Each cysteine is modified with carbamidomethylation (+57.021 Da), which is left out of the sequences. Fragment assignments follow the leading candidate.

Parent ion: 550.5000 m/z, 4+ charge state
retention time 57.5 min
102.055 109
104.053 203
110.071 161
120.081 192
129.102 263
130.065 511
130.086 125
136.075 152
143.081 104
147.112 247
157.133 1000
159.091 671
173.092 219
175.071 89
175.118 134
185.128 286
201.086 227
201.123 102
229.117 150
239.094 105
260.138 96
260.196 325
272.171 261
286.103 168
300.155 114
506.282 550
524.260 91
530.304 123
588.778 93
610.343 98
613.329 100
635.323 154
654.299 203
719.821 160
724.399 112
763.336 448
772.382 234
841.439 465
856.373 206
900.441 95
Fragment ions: 175.118 = y1; 272.171 = y2; 506.282 = y4; 635.323 = y5; 772.382 = y6; 900.441 = y7; 524.260 = y8²⁺; 588.778 = y9²⁺; 654.299 = y10²⁺; 719.821 = y11²⁺; 763.336 = y12²⁺; 856.373 = y13²⁺; 185.128 = b2; 300.155 = b3; 157.133 = a2; 201.123 = int(LD-CO); 229.117 = int(LD); 102.055 = Imm-E; 104.053 = Imm-M; 110.071 = Imm-H; 120.081 = Imm-F; 159.091 = Imm-W
ID: ALDSTWSMMEFQHEPHPR
Assignment confidence: secure, 99%
Chemical formula: C96H139N27O29S2; Theoretical neutral mass: 2197.9673 Da; Precursor error: +1.6 ppm; Explained intensity: 61%; Backbone bonds with an ion: 14 of 17; Organism: Homo sapiens; Precursor neutral mass: 2197.971 Da

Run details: Sample from Homo sapiens. Sample conditions: material: ejaculated spermatozoa. Proteins were subjected to digestion with trypsin. The peptide ions were fragmented by HCD.